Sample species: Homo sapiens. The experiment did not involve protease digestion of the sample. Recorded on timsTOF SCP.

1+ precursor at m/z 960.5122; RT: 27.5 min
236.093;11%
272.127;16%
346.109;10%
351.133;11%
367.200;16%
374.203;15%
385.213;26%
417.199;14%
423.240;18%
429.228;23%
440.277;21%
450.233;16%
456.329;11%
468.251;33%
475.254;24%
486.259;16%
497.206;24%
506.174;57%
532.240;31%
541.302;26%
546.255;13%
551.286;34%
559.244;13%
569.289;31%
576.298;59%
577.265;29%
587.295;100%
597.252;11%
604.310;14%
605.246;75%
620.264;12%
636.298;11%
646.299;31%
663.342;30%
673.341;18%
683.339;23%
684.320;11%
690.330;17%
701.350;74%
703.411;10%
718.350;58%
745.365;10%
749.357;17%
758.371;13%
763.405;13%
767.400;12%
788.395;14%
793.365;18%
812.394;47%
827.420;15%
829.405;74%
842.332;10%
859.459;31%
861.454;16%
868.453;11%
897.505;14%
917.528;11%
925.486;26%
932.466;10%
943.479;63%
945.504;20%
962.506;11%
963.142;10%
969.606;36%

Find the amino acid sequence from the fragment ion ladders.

Charge 1+ and m/z 960.5122 put the neutral mass of the precursor at 959.505 Da.

y ladder, starting at 19.018 for water plus a proton, read from the C-terminus:
y 374.203: +355.185 = a stretch of undetermined residues
y 475.254: +101.051 = T
y 576.298: +101.044 = T
y 663.342: +87.044 = S
y 859.459: +196.117 = a mass that would fit P + V
Going from the last y ion to the whole peptide (MH+): 101.05 = T

b ladder from the N-terminus, baseline proton = 1.007:
b 385.213: +384.206 = a stretch of undetermined residues
b 486.259: +101.046 = T
b 587.295: +101.036 = T
b 701.350: +114.055 = N
b 829.405: +128.055 = Q
Subtract the last b ion from the whole peptide (MH+, less water): 113.10 = L/I

From these steps alone: T{196.117}STTNQL. Read L as L or I.

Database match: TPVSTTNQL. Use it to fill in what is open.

196.117: PV, 196.121 by calculation
Peptide mass: 959.492 Da (calculated).

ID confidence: near certain
Ions assigned: y3 at 374.20, y4 at 475.25, y5 at 576.30, y6 at 663.34, y8 at 859.46, b4 at 385.21, b5 at 486.26, b6 at 587.30, b7 at 701.35, b8 at 829.41, y6-NH3 at 646.30, y7-NH3 at 745.37, b4-H2O at 367.20, b5-H2O at 468.25, b6-H2O at 569.29, b7-H2O at 683.34, b7-NH3 at 684.32, b8-NH3 at 812.39, parent-NH3 at 943.48